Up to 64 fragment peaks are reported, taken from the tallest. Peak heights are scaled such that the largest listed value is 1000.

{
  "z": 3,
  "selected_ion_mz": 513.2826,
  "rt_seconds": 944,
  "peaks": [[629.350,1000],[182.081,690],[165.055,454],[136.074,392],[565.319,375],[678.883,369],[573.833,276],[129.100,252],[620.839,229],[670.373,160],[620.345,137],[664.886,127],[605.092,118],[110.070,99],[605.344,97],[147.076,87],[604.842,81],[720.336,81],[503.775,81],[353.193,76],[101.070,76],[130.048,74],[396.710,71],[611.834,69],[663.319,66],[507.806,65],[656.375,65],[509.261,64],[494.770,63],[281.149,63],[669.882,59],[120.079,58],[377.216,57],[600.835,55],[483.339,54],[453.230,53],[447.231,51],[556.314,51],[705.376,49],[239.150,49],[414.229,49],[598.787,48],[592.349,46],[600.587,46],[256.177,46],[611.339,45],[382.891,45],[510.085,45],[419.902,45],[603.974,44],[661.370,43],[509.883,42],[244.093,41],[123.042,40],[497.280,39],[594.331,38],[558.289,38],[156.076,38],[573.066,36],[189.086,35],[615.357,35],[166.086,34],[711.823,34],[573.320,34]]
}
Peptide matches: {"VRVKKNSTTDQVY": 0.99}
Elemental formula: C66H112N20O22; Theoretical neutral mass: 1536.8260 Da; Precursor error: -0.0 ppm; Share of listed intensity explained: 54%; Protein match: Sorting nexin-27 (SNX27, Q96L92); Residues: 289-301; Organism: Homo sapiens; Measured neutral mass: 1536.826 Da; Order not shown by the fragments: V1-R2, V3-K4, K5-T9
Labelled peaks:
629.35: b11++
182.08: y1
136.07: imm. Y
565.32: b10++
678.88: b12++
620.84: b11-NH3++
670.37: b12-NH3++
620.35: b11-H2O++
101.07: imm. Q
507.81: b9++
281.15: y2
669.88: b12-H2O++
120.08: b2-NH3++
483.34: b4
556.31: b10-H2O++
239.15: b2-NH3
256.18: b2
244.09: int. DQ
189.09: int. ST

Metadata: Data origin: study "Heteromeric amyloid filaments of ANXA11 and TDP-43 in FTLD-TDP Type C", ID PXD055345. Sample source (organism): Homo sapiens. Conditions of this sample: material: prefrontal cortex, sarkosyl-insoluble filament extract; clinical group: FTLD-TDP type C; extract: sarkosyl-insoluble, chymotrypsin digest; fraction: 2. The enzyme used for digestion was chymotrypsin. Mass spectrometer Q Exactive Plus, fragmentation HCD.